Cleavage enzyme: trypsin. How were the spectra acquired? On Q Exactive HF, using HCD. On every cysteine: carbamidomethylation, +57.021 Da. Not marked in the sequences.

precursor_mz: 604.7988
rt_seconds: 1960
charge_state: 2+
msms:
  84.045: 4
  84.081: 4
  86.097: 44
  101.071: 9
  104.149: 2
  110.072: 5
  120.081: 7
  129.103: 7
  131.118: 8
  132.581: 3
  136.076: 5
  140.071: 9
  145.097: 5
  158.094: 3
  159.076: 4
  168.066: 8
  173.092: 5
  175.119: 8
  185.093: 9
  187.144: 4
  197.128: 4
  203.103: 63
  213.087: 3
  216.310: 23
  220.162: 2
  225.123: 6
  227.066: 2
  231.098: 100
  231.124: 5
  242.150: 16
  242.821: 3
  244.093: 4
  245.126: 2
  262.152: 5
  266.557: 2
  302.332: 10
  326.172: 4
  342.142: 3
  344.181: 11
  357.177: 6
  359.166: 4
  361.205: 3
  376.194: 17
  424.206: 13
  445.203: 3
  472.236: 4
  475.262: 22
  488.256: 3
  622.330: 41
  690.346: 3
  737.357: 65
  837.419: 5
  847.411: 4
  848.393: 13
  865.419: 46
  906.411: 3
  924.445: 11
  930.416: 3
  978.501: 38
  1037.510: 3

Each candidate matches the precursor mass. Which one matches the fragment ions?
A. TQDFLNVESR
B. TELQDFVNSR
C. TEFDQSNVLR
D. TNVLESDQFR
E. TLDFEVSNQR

Final answer: B, TELQDFVNSR. Matched fragment ions of the b and y series: 2 for A, 11 for B, 3 for C, 1 for D and 2 for E.

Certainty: 99%
Fragment ions: 84.045 (imm(E-H2O)) | 86.097 (imm(L/I)) | 101.071 (imm(Q)) | 120.081 (imm(F)) | 158.094 (y1-NH3) | 175.119 (y1) | 203.103 (a2) | 213.087 (b2-H2O) | 231.098 (b2) | 242.150 (LQ internal) | 244.093 (QD internal) | 245.126 (y2-NH3) | 262.152 (y2) | 326.172 (b3-H2O) | 344.181 (b3) | 357.177 (LQD internal) | 359.166 (y3-NH3) | 376.194 (y3) | 424.206 (y7-H2O++) | 472.236 (b4) | 475.262 (y4) | 622.330 (y5) | 737.357 (y6) | 847.411 (y7-H2O) | 848.393 (y7-NH3) | 865.419 (y7) | 930.416 (b8-NH3) | 978.501 (y8)